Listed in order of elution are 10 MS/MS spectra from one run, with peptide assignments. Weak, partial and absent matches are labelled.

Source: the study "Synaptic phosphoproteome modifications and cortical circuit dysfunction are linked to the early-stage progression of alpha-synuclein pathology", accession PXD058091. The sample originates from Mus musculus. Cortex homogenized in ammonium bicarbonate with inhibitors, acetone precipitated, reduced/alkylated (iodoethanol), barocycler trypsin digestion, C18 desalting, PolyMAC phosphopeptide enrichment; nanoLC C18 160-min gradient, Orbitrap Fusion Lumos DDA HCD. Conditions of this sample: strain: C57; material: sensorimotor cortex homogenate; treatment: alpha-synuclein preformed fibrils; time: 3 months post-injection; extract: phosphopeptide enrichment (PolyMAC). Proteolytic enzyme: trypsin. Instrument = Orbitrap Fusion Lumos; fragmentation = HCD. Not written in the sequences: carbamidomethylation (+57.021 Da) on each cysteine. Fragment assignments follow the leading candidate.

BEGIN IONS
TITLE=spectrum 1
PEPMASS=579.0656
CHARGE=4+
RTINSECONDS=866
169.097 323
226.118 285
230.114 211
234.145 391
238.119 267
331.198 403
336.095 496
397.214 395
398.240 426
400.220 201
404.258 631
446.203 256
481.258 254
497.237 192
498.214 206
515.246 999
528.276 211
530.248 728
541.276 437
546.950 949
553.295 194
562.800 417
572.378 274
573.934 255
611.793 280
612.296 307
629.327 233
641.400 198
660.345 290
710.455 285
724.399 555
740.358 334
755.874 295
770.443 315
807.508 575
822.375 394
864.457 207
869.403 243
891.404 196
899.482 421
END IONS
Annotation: 398.240 = y(4) | 710.455 = y(7) | 807.508 = y(8) | 404.258 = y(8)++ | 629.327 = y(18)+++
Sequence: VAEKRTS[Phospho]PSKPSSAPALKPGPK
Confidence: tentative
Close rivals: VAEKRTSPS[Phospho]KPSSAPALKPGPK (doubtful)
Localization is not certain.

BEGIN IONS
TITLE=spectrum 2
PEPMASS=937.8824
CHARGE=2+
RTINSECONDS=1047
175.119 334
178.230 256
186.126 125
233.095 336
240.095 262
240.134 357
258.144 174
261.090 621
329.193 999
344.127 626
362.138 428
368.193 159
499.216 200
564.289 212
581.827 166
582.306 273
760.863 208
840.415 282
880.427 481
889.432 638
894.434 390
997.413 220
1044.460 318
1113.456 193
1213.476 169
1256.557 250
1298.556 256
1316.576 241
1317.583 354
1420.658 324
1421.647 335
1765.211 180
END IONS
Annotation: 175.119 = y(1) | 329.193 = y(3) | 1213.476 = y(12) | 261.090 = b(2) | 362.138 = b(3) | 582.306 = y(6)-H3PO4 | 1044.460 = y(11)-H3PO4 | 1316.576 = y(14)-H3PO4 | 344.127 = b(3)-H2O | 233.095 = a(2) | 1317.583 = y(14)-H3PO4 iso1
Sequence: METVSNASSSSNPSS[Phospho]PGR
Confidence: leaning
Close rivals: METVSNASSSSNPS[Phospho]SPGR (doubtful)
Localization is not certain.

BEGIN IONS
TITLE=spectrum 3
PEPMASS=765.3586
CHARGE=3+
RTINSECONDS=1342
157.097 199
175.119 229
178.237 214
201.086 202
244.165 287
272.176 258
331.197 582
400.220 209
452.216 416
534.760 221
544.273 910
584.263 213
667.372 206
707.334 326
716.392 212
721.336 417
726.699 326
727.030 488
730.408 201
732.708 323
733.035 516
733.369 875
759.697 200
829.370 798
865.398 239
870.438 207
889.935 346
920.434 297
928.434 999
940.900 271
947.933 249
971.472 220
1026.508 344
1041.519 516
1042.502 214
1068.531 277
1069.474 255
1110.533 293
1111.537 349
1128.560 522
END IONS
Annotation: 331.197 = y(3) | 730.408 = y(7) | 829.370 = b(7) | 928.434 = b(8) | 1041.519 = b(9) | 1128.560 = b(10) | 400.220 = y(4)-H2O | 971.472 = y(10)-H3PO4 | 1068.531 = y(11)-H3PO4 | 1110.533 = b(10)-H2O | 1111.537 = b(10)-NH3 | 889.935 = b(17)-H3PO4++ | 157.097 = a(2) | 732.708 = parent-H3PO4+++
Sequence: SPERTEEVLSPDGS[Phospho]PSKSPSK
Confidence: tentative
Close rivals: SPERTEEVLSPDGSPSKS[Phospho]PSK (doubtful)
Localization is not certain.

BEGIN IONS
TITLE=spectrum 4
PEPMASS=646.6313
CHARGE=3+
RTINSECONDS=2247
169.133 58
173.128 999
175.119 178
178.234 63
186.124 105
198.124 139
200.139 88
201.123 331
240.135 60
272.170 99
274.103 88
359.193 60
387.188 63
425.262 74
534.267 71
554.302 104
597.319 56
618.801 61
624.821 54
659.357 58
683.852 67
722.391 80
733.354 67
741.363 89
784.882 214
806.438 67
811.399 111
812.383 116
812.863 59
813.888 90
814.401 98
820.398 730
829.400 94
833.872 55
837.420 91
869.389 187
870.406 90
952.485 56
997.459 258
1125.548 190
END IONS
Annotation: 175.119 = y(1) | 425.262 = y(3) | 554.302 = y(4) | 833.872 = y(13)++ | 869.389 = y(14)++ | 201.123 = b(2) | 359.193 = b(4) | 722.391 = y(6)-H3PO4 | 837.420 = y(7)-H3PO4 | 997.459 = y(8)-H3PO4 | 1125.548 = y(9)-H3PO4 | 683.852 = y(11)-H3PO4++ | 741.363 = y(12)-H3PO4++ | 784.882 = y(13)-H3PO4++ | 820.398 = y(14)-H3PO4++ | 173.128 = a(2) | 274.103 = ASD internal | 387.188 = ASDL internal
Sequence: TVASDLQKCDS[Phospho]VEHLR
Confidence: confident
Close rivals: nothing close
Mods: phosphorylation on S11; Theoretical neutral mass: 1936.8714 Da; Stretches of unproven order: T1-V2, D5-V12, H14-L15

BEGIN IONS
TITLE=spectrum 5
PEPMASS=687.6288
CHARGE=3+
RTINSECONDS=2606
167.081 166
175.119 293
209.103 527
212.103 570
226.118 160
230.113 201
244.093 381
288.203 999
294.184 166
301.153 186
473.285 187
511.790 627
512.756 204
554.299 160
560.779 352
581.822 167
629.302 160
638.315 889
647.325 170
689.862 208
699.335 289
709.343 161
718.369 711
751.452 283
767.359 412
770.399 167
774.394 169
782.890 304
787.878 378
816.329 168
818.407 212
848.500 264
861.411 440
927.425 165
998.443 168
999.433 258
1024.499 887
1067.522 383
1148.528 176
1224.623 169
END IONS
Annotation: 175.119 = y(1) | 288.203 = y(2) | 560.779 = y(9)++ | 230.113 = b(3) | 301.153 = b(4) | 511.790 = y(9)-H3PO4++ | 767.359 = y(14)-H3PO4++ | 212.103 = b(3)-H2O
Sequence: ASAAEGSEAS[Phospho]PPSLRS[Phospho]DLR
Confidence: doubtful
Close rivals: ASAAEGSEAS[Phospho]PPS[Phospho]LRSDLR (doubtful); ASAAEGS[Phospho]EASPPSLRS[Phospho]DLR (doubtful); ASAAEGS[Phospho]EASPPS[Phospho]LRSDLR (doubtful)
Localization is not certain.

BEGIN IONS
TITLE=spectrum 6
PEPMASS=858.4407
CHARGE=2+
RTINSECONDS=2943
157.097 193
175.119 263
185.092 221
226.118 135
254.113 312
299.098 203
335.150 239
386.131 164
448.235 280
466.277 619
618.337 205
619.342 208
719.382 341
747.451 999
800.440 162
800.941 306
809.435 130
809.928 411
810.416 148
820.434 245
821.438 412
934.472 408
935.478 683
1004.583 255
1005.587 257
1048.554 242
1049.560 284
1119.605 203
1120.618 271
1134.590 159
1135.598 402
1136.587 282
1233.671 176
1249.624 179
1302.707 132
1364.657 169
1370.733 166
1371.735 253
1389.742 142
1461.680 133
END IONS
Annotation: 175.119 = y(1) | 466.277 = y(4) | 747.451 = y(7) | 1004.583 = y(10) | 1119.605 = y(11) | 1005.587 = y(10) iso1 | 1120.618 = y(11) iso1
Sequence: KTSS[Phospho]LDSAVPIAPPPR
Confidence: doubtful
Close rivals: KT[Phospho]SSLDSAVPIAPPPR (doubtful); KTS[Phospho]SLDSAVPIAPPPR (doubtful)
Localization is not certain.

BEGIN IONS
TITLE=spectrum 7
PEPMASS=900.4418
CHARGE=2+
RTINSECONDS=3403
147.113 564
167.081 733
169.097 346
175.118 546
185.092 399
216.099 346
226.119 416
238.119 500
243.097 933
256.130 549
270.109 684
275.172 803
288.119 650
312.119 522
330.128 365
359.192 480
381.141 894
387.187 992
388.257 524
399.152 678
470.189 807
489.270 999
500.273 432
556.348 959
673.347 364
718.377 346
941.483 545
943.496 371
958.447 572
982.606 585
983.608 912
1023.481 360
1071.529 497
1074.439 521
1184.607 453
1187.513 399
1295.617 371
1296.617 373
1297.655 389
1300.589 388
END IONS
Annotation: 147.113 = y(1) | 489.270 = y(5) | 1074.439 = y(10) | 1187.513 = y(11) | 1300.589 = y(12) | 288.119 = b(3) | 387.187 = b(4) | 500.273 = b(5) | 270.109 = b(3)-H2O | 359.192 = a(4)
Sequence: GTEVIIITTDTS[Phospho]PSGTK
Confidence: leaning
Close rivals: GTEVIIITT[Phospho]DTSPSGTK (doubtful); GTEVIIITTDT[Phospho]SPSGTK (doubtful); GTEVIIIT[Phospho]TDTSPSGTK (doubtful)
Localization is not certain.

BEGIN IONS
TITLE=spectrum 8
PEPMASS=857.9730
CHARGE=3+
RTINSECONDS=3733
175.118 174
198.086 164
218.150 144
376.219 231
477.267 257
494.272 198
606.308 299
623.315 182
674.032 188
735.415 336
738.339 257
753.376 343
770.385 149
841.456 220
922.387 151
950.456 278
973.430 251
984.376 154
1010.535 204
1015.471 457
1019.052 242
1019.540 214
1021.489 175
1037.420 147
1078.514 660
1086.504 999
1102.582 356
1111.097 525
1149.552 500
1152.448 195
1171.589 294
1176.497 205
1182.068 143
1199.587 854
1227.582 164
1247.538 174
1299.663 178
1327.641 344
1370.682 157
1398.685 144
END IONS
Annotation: 175.118 = y(1) | 494.272 = y(4) | 623.315 = y(5) | 738.339 = y(6) | 922.387 = y(8)-H3PO4 | 1037.420 = y(9)-H3PO4 | 1152.448 = y(10)-H3PO4 | 198.086 = b(2)-H3PO4
Sequence: QS[Phospho]TSADFKDFDDDS[Phospho]DDEATFR
Confidence: tentative
Close rivals: QSTS[Phospho]ADFKDFDDDS[Phospho]DDEATFR (doubtful); QST[Phospho]SADFKDFDDDS[Phospho]DDEATFR (doubtful)
Localization is not certain.

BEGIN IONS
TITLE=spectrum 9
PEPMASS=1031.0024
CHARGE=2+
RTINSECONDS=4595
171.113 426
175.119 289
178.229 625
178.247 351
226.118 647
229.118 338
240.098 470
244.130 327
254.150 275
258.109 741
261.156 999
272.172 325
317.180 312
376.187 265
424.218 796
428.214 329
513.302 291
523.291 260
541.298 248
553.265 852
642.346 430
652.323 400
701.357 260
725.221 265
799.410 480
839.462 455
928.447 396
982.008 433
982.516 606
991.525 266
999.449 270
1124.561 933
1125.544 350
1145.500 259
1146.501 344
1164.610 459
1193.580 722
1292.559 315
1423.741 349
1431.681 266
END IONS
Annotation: 261.156 = y(2) | 424.218 = y(3) | 553.265 = y(4) | 652.323 = y(5) | 928.447 = y(7) | 1124.561 = y(9) | 171.113 = b(2) | 428.214 = b(4) | 541.298 = b(5) | 642.346 = b(6) | 244.130 = y(2)-NH3 | 1193.580 = y(10)-H3PO4 | 523.291 = b(5)-H2O | 839.462 = b(8)-H3PO4 | 513.302 = a(5) | 982.008 = parent-H3PO4++ | 229.118 = VE internal | 240.098 = EQ-H2O internal | 258.109 = EQ internal | 376.187 = VEF internal | 982.516 = parent-H3PO4++ iso1
Sequence: GLEQLTKS[Phospho]PVEFVEYNK
Confidence: confident
Close rivals: nothing close
Mods: phosphorylation on S8; Theoretical neutral mass: 2059.9867 Da; Stretches of unproven order: G1-L2, E3-Q4, K7-S8, P9-V10, E11-F12, N16-K17

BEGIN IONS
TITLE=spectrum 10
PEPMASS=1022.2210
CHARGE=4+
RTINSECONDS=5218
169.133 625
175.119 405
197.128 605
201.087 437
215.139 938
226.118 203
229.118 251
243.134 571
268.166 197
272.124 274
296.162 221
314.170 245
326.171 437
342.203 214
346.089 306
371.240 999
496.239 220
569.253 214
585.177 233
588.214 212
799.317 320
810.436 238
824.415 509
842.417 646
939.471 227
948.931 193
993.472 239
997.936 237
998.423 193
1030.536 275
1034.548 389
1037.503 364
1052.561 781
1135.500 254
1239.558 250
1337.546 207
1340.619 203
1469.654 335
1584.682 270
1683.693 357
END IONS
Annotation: 175.119 = y(1) | 371.240 = y(3) | 998.423 = y(8) | 1135.500 = y(9) | 1337.546 = y(11) | 243.134 = b(2) | 314.170 = b(3) | 842.417 = b(8) | 939.471 = b(9) | 1052.561 = b(10) | 1037.503 = y(9)-H3PO4 | 1239.558 = y(11)-H3PO4 | 1340.619 = y(12)-H3PO4 | 1469.654 = y(13)-H3PO4 | 1584.682 = y(14)-H3PO4 | 296.162 = b(3)-H2O | 496.239 = b(5)-H2O | 824.415 = b(8)-H2O | 1034.548 = b(10)-H2O | 215.139 = a(2) | 169.133 = PV-CO internal | 197.128 = PV internal | 201.087 = AE internal | 229.118 = VE internal | 272.124 = AEA internal | 326.171 = PVE internal | 342.203 = IEV internal | 346.089 = DDD internal | 569.253 = PVEQD internal
Sequence: ELAEAAKEPLPVEQDDDIEVIVDETSDHTEETS[Phospho]PVR
Confidence: tentative
Close rivals: ELAEAAKEPLPVEQDDDIEVIVDETSDHTEET[Phospho]SPVR (doubtful); ELAEAAKEPLPVEQDDDIEVIVDETSDHT[Phospho]EETSPVR (doubtful)
Localization is not certain.